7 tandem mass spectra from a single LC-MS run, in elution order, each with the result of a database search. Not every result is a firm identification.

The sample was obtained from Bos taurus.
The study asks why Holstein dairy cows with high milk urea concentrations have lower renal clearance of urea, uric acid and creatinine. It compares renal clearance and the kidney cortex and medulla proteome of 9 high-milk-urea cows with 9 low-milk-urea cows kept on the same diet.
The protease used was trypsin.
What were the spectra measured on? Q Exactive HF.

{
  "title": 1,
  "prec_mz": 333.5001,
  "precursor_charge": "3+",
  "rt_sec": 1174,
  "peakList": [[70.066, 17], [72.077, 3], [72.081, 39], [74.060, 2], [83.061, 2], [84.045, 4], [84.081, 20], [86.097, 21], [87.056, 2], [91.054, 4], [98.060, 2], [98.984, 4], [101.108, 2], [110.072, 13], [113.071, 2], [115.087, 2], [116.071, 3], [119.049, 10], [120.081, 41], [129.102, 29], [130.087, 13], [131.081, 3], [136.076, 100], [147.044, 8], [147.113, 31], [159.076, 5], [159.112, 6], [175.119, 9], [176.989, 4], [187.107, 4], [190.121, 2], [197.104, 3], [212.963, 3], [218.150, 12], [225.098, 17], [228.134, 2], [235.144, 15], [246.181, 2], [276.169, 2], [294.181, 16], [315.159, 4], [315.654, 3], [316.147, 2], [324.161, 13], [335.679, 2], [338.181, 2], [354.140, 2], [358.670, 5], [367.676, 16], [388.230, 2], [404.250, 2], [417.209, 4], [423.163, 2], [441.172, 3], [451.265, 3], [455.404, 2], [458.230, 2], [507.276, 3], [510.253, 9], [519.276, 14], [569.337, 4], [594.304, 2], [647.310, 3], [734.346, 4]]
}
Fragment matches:
* 72.081 = imm. V
* 74.060 = y1++
* 84.045 = imm. E-H2O
* 84.081 = imm. K-NH3
* 101.108 = imm. K
* 110.072 = imm. H
* 120.081 = imm. F
* 129.102 = y1-H2O+
* 130.087 = y1-NH3+
* 136.076 = imm. Y
* 147.113 = y1+
* 159.112 = int(VS-CO)
* 187.107 = int(VS)
* 197.104 = int(SH-CO)
* 225.098 = int(SH)
* 235.144 = a2+
* 276.169 = y2-H2O+
* 294.181 = y2+
* 315.159 = y5-H2O++
* 324.161 = y5++
* 354.140 = int(HSE)
* 358.670 = y6-H2O++
* 367.676 = y6++
* 417.209 = y7++
* 441.172 = int(SHSE)
* 510.253 = y4+
* 647.310 = y5+
* 734.346 = y6+
Peptide call: YVSHSEFK via the M+2 peak (99%)
Mods: none; Share of listed intensity explained: 72%; Bond coverage: 6 of 7; Organism: Bos taurus

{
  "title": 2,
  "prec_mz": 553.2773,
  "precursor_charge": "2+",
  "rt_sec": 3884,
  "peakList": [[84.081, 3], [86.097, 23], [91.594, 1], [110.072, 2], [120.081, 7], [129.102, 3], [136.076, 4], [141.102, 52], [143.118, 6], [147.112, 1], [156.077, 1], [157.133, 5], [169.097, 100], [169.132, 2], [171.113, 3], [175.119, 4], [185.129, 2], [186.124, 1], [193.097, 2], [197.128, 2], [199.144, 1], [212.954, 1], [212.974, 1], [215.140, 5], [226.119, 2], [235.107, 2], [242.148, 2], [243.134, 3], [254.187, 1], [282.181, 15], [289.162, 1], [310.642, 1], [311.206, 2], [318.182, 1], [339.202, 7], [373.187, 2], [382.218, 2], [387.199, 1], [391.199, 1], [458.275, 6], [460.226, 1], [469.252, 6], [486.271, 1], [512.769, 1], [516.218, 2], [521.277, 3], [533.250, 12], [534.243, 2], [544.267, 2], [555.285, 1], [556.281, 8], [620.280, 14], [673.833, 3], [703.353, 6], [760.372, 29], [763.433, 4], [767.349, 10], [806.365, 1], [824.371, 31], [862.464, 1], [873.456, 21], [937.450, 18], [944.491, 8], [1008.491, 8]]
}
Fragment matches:
* 86.097 = imm. L/I
* 120.081 = imm. F
* 141.102 = a2+
* 143.118 = int(LG-CO)
* 157.133 = int(AL-CO)
* 169.097 = b2+
* 171.113 = int(LG)
* 175.119 = y1+
* 185.129 = int(AL)
* 235.107 = int(FS)
* 242.148 = int(ALG)
* 254.187 = a3+
* 282.181 = b3+
* 289.162 = y2+
* 310.642 = y5++
* 311.206 = a4+
* 318.182 = int(LGF)
* 339.202 = b4+
* 458.275 = a5+
* 460.226 = y8-H2O++
* 469.252 = y4-CH4SO+
* 486.271 = b5+
* 516.218 = y4-NH3+
* 521.277 = precursor-CH4SO++
* 533.250 = y4+
* 544.267 = precursor-H2O++
* 556.281 = y5-CH4SO+
* 620.280 = y5+
* 703.353 = y6-CH4SO+
* 760.372 = y7-CH4SO+
* 767.349 = y6+
* 806.365 = y7-H2O+
* 824.371 = y7+
* 873.456 = y8-CH4SO+
* 937.450 = y8+
* 944.491 = y9-CH4SO+
* 1008.491 = y9+
Peptide call: PALGFSPM[Oxidation]NR (95%)
Mods: oxidation on M8; Precursor error: +1.3 ppm; Share of listed intensity explained: 88%; Bond coverage: 8 of 9; Organism: Bos taurus; Peptide ends: one end was not made by the enzyme

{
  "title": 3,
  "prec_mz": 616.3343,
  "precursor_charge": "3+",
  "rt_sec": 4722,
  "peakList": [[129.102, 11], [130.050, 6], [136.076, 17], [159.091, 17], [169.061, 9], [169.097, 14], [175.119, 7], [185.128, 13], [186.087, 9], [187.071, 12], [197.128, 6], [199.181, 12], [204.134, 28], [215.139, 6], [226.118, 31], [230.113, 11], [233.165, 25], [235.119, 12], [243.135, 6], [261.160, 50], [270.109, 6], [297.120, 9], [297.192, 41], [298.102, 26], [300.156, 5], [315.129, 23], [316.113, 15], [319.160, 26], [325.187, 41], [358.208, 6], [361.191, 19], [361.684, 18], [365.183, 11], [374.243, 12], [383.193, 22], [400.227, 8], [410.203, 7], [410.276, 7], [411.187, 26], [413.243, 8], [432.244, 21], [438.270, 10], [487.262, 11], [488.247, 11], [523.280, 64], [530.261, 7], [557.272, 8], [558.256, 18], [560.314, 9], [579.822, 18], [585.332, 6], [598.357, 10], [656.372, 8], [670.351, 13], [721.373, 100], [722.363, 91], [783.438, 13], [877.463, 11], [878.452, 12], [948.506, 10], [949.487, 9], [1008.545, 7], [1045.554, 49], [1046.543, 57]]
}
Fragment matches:
* 169.061 = b2-NH3+
* 175.119 = y1+
* 186.087 = b2+
* 226.118 = int(PAG)
* 297.120 = b3-H2O+
* 298.102 = b3-NH3+
* 300.156 = int(GEI)
* 315.129 = b3+
* 325.187 = int(PAGV)
* 361.191 = y6++
* 374.243 = int(IFL)
* 400.227 = y3+
* 410.203 = b4-H2O+
* 411.187 = b4-NH3+
* 487.262 = y4+
* 523.280 = y10++
* 557.272 = b5-H2O+
* 558.256 = b5-NH3+
* 579.822 = y11++
* 670.351 = b6-H2O+
* 721.373 = y6+
* 783.438 = b7-H2O+
* 877.463 = y8+
* 948.506 = y9+
* 1008.545 = b10-H2O+
* 1045.554 = y10+
Peptide call: QGEIFLLPAGVPHSPQR via the M+1 peak (90%)
Mods: none; Share of listed intensity explained: 46%; Bond coverage: 10 of 16; Organism: Bos taurus

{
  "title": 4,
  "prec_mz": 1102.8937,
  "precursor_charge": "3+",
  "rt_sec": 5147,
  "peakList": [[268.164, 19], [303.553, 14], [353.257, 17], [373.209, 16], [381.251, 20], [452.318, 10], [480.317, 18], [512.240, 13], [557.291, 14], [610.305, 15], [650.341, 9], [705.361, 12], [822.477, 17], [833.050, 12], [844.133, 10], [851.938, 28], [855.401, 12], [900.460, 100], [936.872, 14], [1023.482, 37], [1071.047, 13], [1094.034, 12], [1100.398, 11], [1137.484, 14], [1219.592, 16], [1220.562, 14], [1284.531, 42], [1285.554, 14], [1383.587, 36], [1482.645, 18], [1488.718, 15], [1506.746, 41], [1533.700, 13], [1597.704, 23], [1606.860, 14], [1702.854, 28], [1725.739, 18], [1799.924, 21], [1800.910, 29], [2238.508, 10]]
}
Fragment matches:
* 268.164 = int(APV)
* 373.209 = y3+
* 381.251 = int(APVL)
* 512.240 = b11++
* 557.291 = y5+
* 610.305 = b13++
* 851.938 = y16++
* 855.401 = b9+
* 900.460 = y17++
* 1023.482 = b11+
* 1219.592 = b13+
* 1488.718 = b16-H2O+
* 1506.746 = b16+
* 1702.854 = y16+
* 1799.924 = y17+
Peptide call: KGQGPNSGEPAPVLSSPPPADVSTFLAFPSPEK via the M+1 peak (60%)

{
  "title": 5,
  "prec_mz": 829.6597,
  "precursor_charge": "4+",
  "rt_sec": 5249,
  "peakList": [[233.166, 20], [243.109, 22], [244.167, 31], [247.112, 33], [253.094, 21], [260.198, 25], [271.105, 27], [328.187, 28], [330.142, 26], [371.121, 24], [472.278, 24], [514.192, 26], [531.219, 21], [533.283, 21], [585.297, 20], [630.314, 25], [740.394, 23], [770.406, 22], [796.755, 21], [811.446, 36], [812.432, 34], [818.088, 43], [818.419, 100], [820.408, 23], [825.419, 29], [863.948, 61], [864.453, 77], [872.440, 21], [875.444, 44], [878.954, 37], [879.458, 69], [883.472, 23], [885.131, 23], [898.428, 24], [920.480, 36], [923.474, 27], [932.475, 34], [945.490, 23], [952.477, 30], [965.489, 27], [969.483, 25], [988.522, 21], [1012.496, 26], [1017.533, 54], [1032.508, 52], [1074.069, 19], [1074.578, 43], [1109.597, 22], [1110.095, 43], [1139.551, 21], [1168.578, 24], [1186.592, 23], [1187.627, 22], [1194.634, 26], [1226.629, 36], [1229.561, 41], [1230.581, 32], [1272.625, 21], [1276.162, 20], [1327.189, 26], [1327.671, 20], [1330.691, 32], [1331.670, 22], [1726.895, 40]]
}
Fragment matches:
* 271.105 = b3-H2O+
* 330.142 = int(SNQ)
* 514.192 = b5-NH3+
* 531.219 = b5+
* 630.314 = y11++
* 818.088 = y22+++
* 818.419 = y22+++ isotope
* 863.948 = y15++
* 864.453 = y15++ isotope
* 923.474 = y16-H2O++
* 932.475 = y16++
* 945.490 = y8+
* 1017.533 = y18++
* 1032.508 = y9+
* 1074.069 = y19++
* 1074.578 = y19++ isotope
* 1109.597 = y20++
* 1110.095 = y20++ isotope
* 1194.634 = y22-CH4SO++
* 1226.629 = y22++
* 1276.162 = y23++
* 1330.691 = y12+
* 1726.895 = y15+
Peptide call: NSSNQMTVSM[Oxidation]ALGLHPWIANISDHQYLAAK via the M+2 peak (90%)
Mods: oxidation on M10; Share of listed intensity explained: 44%; Bond coverage: 12 of 29; Organism: Bos taurus

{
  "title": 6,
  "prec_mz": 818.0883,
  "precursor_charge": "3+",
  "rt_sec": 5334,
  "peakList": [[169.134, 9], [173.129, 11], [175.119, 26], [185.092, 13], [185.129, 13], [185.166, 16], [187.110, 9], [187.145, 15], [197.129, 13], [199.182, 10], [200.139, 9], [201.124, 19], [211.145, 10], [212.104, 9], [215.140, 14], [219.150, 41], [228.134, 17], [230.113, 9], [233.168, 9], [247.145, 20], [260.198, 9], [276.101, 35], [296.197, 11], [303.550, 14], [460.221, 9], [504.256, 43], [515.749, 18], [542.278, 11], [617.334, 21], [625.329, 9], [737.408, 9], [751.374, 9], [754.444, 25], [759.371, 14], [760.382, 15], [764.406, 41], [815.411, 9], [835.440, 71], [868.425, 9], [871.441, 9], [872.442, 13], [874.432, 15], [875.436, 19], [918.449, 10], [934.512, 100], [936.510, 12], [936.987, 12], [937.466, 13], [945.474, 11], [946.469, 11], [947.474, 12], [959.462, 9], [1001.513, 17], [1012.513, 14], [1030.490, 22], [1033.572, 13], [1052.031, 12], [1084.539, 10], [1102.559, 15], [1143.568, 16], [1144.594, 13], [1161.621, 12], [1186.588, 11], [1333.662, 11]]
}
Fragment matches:
* 173.129 = a2+
* 175.119 = y1+
* 185.129 = int(AL)
* 200.139 = int(LN-CO)
* 201.124 = b2+
* 212.104 = int(TQ-H2O)
* 228.134 = int(LN)
* 230.113 = int(TQ)
* 276.101 = int(C[Propionamide]T)
* 296.197 = b3-H2O+
* 460.221 = int(QALM[Oxidation])
* 504.256 = y4+
* 617.334 = y5+
* 764.406 = y6+
* 835.440 = y7+
* 934.512 = y8+
* 959.462 = b8+
* 1012.513 = y17++
* 1030.490 = b9+
* 1033.572 = y9+
* 1143.568 = b10+
* 1144.594 = y10-NH3+
* 1161.621 = y10+
Peptide call: LSLNC[Propionamide]TQQALM[Oxidation]QVVAFLSQNR via the M+1 peak (99%)
Mods: propionamide on C5 and oxidation on M11; Share of listed intensity explained: 50%; Bond coverage: 13 of 20; Organism: Bos taurus

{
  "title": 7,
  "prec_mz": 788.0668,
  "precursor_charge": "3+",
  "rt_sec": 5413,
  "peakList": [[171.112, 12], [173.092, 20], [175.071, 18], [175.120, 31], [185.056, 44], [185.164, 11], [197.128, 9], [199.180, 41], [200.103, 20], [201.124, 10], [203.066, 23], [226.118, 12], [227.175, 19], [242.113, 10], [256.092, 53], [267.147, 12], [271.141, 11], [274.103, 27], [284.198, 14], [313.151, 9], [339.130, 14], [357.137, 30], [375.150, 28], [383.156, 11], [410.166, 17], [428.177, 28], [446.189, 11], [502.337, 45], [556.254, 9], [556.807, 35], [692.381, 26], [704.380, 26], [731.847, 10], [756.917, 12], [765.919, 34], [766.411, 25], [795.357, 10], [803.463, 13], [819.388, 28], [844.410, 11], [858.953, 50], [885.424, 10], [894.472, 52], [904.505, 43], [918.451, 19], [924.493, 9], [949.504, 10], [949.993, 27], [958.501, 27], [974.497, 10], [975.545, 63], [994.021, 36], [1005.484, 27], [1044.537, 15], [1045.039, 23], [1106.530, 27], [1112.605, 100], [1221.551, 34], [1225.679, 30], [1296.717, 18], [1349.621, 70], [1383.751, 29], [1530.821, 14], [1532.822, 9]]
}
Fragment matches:
* 173.092 = int(AT)
* 175.071 = a2+
* 175.120 = y1+
* 185.056 = b2-H2O+
* 199.180 = int(LL-CO)
* 200.103 = int(AQ)
* 201.124 = int(TV)
* 203.066 = b2+
* 227.175 = int(LL)
* 256.092 = b3-H2O+
* 271.141 = int(AQA)
* 274.103 = b3+
* 357.137 = b4-H2O+
* 375.150 = b4+
* 428.177 = b5-H2O+
* 446.189 = b5+
* 502.337 = y4+
* 556.807 = y10++
* 692.381 = y13++
* 704.380 = y6+
* 756.917 = y14-H2O++
* 765.919 = y14++
* 803.463 = y7+
* 858.953 = y15++
* 894.472 = y16++
* 904.505 = y8+
* 949.504 = y17-H2O++
* 949.993 = y17-NH3++
* 958.501 = y17++
* 975.545 = y9+
* 994.021 = y18++
* 1044.537 = y19++
* 1045.039 = y19++ isotope
* 1112.605 = y10+
* 1225.679 = y11+
* 1296.717 = y12+
* 1383.751 = y13+
* 1530.821 = y14+
Peptide call: DSATAQAWFSAIHATVSDLLTR via the M+1 peak (99%)
Mods: none; Share of listed intensity explained: 72%; Bond coverage: 17 of 21; Organism: Bos taurus